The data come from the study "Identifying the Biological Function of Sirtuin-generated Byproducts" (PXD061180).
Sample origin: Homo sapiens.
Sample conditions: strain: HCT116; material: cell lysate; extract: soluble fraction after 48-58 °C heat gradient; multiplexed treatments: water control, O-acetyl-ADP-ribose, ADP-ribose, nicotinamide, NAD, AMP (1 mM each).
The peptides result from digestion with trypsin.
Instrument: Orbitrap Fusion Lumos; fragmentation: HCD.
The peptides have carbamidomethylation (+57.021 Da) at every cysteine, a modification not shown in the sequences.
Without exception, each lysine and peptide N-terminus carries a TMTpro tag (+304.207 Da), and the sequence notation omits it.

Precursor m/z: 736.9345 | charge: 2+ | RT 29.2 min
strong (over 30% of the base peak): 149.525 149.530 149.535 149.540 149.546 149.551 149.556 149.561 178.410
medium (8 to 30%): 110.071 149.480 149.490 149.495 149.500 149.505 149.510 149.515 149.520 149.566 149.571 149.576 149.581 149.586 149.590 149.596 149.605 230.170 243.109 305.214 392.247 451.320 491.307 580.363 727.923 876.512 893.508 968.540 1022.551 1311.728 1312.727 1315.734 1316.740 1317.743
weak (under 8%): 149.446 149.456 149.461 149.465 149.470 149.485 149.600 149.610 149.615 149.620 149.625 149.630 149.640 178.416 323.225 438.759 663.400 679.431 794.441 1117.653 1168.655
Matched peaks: 305.214 = whole tag, 392.247 = b1, 451.320 = y1, 580.363 = y2, 663.400 = b4, 679.431 = y3, 727.923 = parent-H2O 2+, 794.441 = b5, 893.508 = b6, 968.540 = y6, 1022.551 = b7
Putative IDs:
1. SIGTMVEK, 90%
PTMs: only the fixed ones
Calculated mass: 1471.8565 Da
Matched intensity: 11%
Measured neutral mass: 1471.854 Da
Residues whose order the peaks leave open: G3-T4